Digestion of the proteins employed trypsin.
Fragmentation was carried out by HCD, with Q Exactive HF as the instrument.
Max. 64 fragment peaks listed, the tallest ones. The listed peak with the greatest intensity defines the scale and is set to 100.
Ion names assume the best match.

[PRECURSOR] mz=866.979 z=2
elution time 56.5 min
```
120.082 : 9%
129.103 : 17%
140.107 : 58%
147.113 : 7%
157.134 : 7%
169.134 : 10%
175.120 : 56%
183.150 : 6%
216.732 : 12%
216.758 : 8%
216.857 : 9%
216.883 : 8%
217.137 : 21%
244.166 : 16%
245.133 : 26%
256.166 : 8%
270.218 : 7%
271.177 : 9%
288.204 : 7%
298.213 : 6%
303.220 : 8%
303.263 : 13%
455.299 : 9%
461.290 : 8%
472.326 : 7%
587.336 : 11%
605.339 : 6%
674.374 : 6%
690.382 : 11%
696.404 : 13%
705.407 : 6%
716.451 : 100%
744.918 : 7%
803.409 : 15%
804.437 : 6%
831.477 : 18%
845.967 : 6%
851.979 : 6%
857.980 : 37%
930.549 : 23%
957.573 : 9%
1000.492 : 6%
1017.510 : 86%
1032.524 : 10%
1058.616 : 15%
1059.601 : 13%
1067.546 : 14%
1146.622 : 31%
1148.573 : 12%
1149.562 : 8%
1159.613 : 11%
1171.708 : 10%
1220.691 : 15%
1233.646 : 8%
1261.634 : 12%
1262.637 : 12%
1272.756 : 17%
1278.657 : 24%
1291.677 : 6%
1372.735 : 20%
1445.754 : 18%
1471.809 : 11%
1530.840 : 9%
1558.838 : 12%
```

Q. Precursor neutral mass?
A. 1731.943 Da, where the mass equals 2 times (m/z − 1.00728).

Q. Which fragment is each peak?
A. 175.120 -> y1 | 288.204 -> y2 | 472.326 -> y3 | 716.451 -> y5 | 831.477 -> y6 | 930.549 -> y7 | 1059.601 -> y8 | 1146.622 -> y9 | 744.918 -> y12^2 | 245.133 -> b2 | 587.336 -> b5 | 674.374 -> b6 | 803.409 -> b7 | 1017.510 -> b9 | 1261.634 -> b11 | 1445.754 -> b12 | 1558.838 -> b13 | 271.177 -> y2-17 | 455.299 -> y3-17 | 1372.735 -> y11-17 | 1471.809 -> y12-17 | 217.137 -> a2 | 1233.646 -> a11 | 1530.840 -> a13 | 857.980 -> precursor-18^2 | 270.218 -> internal LK[Propionyl]-28 | 298.213 -> internal LK[Propionyl] | 1262.637 -> b11 iso1

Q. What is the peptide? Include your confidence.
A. IMVSRSEVDMLK[Propionyl]IR
Confidence: high

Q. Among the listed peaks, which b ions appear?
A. b2, b5, b6, b7, b9, b11, b12 and b13.

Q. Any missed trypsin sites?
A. The chain stayed uncut after R5, which makes 1.